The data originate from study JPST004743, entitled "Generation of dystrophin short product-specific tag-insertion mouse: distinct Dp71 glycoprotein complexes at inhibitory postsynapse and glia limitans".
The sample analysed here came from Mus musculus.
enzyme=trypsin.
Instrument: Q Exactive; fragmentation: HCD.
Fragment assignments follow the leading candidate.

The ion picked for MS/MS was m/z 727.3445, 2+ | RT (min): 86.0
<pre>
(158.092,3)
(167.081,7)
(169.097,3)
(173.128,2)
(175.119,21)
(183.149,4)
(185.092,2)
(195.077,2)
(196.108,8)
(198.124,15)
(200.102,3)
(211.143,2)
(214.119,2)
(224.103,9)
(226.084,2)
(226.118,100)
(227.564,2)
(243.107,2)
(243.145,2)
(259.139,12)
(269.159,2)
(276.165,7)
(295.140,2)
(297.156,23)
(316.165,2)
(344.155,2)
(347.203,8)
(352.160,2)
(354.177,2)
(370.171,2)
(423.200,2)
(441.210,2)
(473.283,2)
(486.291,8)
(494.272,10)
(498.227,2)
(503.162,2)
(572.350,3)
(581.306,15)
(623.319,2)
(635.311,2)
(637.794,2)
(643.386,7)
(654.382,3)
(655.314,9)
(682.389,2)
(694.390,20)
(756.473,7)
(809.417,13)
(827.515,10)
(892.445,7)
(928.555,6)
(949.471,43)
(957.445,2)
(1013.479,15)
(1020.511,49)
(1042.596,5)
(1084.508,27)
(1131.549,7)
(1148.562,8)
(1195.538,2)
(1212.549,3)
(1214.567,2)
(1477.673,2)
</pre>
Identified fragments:
m/z 175.119: y1 +R
m/z 276.165: y2 +T
m/z 347.203: y3 +A
m/z 494.272: y4 +F
m/z 581.306: y5 +S
m/z 694.390: y6 +L
m/z 809.417: y7 +D
m/z 1013.479: y9 +GM[+15.9949]
m/z 1084.508: y10 +A
m/z 1212.549: y11 +Q
m/z 655.314: y12^2+ +P
m/z 370.171: b4
m/z 441.210: b5 +A
m/z 498.227: b6 +G
m/z 158.092: y1-NH3
m/z 259.139: y2-NH3
m/z 949.471: y9-CH4SO
m/z 1020.511: y10-CH4SO
m/z 1148.562: y11-CH4SO
m/z 1195.538: y11-NH3
m/z 623.319: y12-CH4SO^2+
m/z 224.103: b3-H2O
m/z 352.160: b4-H2O
m/z 423.200: b5-H2O
m/z 214.119: a3
m/z 297.156: internal PQA
m/z 354.177: internal PQAG
Best match: GSPQAGM[+15.9949]DLSFATR [0.99]
Modified residues: oxidation on M7
Elemental formula: C60H96N18O22S
Theoretical neutral mass: 1452.6667 Da
Matched intensity: 57%
Cleavages seen: 12 of 13
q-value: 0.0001
From protein: Beta-1-syntrophin (Sntb1, Q99L88)
Species: Mus musculus
Precursor neutral mass: 1452.674 Da